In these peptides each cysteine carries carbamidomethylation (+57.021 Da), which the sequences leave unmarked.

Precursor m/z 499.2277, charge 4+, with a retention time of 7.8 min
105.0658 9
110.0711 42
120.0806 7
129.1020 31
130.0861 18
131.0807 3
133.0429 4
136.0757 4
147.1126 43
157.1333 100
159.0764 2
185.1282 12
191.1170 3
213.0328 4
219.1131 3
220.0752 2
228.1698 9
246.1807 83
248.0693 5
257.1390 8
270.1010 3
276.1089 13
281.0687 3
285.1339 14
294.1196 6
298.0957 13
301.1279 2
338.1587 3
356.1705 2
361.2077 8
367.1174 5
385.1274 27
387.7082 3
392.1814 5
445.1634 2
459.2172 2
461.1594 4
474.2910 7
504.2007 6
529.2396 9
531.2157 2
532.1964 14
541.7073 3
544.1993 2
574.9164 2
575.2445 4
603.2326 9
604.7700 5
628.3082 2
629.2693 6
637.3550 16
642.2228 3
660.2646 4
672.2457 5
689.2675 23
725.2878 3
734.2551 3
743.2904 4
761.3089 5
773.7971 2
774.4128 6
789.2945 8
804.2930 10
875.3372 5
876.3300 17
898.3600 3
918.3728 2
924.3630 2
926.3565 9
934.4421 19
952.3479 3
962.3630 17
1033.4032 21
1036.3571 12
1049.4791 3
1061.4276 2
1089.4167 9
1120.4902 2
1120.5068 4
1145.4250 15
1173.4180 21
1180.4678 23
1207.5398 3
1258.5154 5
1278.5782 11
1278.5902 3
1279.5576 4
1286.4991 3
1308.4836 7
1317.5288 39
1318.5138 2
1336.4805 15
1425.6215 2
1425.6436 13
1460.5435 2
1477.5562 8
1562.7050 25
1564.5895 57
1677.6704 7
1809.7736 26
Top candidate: AISCHFASADCHYIDVK 0.99
Mods: only the fixed ones | Molecular formula: C86H128N24O27S2 | Theoretical neutral mass: 1992.8822 Da | Precursor mass error: -0.3 ppm | Bond coverage: 15 of 16 | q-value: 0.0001 | Order not fixed by the main ion series: A1-I2
Explained peaks: {"y1 +K": 147.1126, "y2 +V": 246.1807, "y3 +D": 361.2077, "y4 +I": 474.2910, "y5 +Y": 637.3550, "y6 +H": 774.4128, "y6 2+": 387.7082, "y7 +C": 934.4421, "y8 +D": 1049.4791, "y9 +A": 1120.5068, "y10 +S": 1207.5398, "y11 +A": 1278.5782, "y12 +F": 1425.6436, "y13 +H": 1562.7050, "y14 3+ +C": 574.9164, "y15 +S": 1809.7736, "b2 +AI": 185.1282, "y1-H2O": 129.1020, "y1-NH3": 130.0861, "y2-H2O": 228.1698, "y7-NH3 2+": 459.2172, "a2": 157.1333, "internal-AS-CO": 131.0807, "internal-AS": 159.0764, "internal-FA-CO": 191.1170, "internal-FA": 219.1131, "internal-SC-CO": 220.0752, "internal-SC": 248.0693, "internal-HF-CO": 257.1390, "internal-CH-CO": 270.1010, "internal-HF": 285.1339, "internal-CH": 298.0957, "internal-HY": 301.1279, "internal-HFA": 356.1705, "internal-SCH-H2O": 367.1174, "internal-SCH": 385.1274, "internal-YID": 392.1814, "internal-CHF": 445.1634, "internal-CHY": 461.1594, "internal-HYID": 529.2396, "internal-SCHF": 532.1964, "H immonium": 110.0711, "F immonium": 120.0806, "C(cam) immonium": 133.0429, "Y immonium": 136.0757}

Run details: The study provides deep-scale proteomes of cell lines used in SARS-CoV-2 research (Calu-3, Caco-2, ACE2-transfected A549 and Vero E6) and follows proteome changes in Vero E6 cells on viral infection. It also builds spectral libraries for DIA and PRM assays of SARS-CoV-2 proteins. Digestion: trypsin. These spectra were measured on Orbitrap Fusion Lumos.